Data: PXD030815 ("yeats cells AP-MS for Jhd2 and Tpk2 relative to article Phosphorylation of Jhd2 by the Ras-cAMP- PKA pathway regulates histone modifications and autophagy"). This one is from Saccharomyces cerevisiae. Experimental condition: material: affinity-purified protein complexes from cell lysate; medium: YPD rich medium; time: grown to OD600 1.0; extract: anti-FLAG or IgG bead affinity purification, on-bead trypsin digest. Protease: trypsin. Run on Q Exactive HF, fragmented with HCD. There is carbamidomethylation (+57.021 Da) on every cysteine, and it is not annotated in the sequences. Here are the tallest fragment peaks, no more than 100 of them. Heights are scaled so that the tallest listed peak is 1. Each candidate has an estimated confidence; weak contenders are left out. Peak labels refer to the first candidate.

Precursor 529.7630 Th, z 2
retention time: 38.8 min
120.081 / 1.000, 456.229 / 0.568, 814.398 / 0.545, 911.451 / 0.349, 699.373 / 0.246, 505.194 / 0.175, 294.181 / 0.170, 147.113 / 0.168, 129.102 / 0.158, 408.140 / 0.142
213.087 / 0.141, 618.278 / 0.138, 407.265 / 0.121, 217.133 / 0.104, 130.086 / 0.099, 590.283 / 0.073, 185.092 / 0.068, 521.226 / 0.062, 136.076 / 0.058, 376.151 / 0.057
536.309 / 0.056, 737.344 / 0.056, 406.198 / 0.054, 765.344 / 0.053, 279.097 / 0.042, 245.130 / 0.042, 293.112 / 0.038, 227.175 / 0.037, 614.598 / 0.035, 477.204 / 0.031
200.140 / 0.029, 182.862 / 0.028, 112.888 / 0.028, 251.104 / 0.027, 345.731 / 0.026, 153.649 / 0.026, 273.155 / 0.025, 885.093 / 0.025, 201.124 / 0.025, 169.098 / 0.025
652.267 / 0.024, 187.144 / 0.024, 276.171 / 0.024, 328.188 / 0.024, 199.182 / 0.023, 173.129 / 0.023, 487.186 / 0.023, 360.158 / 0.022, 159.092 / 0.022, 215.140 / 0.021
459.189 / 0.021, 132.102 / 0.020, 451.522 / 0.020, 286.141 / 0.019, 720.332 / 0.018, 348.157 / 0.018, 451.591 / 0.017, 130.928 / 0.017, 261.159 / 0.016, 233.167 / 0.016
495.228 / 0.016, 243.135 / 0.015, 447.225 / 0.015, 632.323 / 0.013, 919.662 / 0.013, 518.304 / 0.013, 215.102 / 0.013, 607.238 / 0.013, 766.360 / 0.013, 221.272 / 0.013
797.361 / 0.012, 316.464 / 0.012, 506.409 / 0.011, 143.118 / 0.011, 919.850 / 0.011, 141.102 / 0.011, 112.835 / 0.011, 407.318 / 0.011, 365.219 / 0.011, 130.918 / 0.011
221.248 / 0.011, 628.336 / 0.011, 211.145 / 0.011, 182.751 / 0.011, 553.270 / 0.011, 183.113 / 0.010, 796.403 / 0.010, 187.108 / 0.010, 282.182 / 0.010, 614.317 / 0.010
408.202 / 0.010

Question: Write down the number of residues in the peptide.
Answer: 8 residues long.

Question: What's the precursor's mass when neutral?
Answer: First m/z − 1.00728, then × 2: 1057.511 Da.

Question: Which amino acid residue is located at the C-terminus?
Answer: Lysine (K)

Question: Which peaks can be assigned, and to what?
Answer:
| m/z | ion |
|---|---|
| 120.081 | imm F |
| 456.229 | y7(2+) |
| 814.398 | y6 |
| 911.451 | y7 |
| 699.373 | y5 |
| 505.194 | int(PDYE) |
| 294.181 | y2 |
| 147.113 | y1 |
| 129.102 | y1-H2O |
| 408.140 | int(DYE) |
| 213.087 | int(PD) |
| 618.278 | int(PDYEL) |
| 407.265 | y3 |
| 217.133 | a2 |
| 130.086 | y1-NH3 |
| 185.092 | int(PD-CO) |
| 521.226 | int(DYEL) |
| 136.076 | imm Y |
| 376.151 | int(PDY) |
| 536.309 | y4 |
| 406.198 | int(YEL) |
| 765.344 | b6 |
| 279.097 | int(DY) |
| 245.130 | b2 |
| 293.112 | int(YE) |
| 251.104 | int(DY-CO) |
| 652.267 | b5 |
| 276.171 | y2-H2O |
| 360.158 | b3 |
| 215.140 | int(EL-CO) |
| 261.159 | int(LF) |
| 233.167 | int(LF-CO) |
| 243.135 | int(EL) |
| 447.225 | y7-H2O(2+) |
| 518.304 | y4-H2O |

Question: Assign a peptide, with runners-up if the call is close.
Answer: {"FPDYELFK": "near certain, 99%"}

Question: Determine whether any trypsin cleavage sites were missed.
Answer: No, none.

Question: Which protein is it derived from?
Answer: Citrate synthase, mitochondrial (CIT1, P00890), residues 379 to 386 (other genes whose proteins hold it: 1).

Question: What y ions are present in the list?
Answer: y1, y2, y3, y4, y5, y6 and y7.

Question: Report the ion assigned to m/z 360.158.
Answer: For m/z 360.158, the assignment is b3: the first 3 residues (FPD), charge 1+.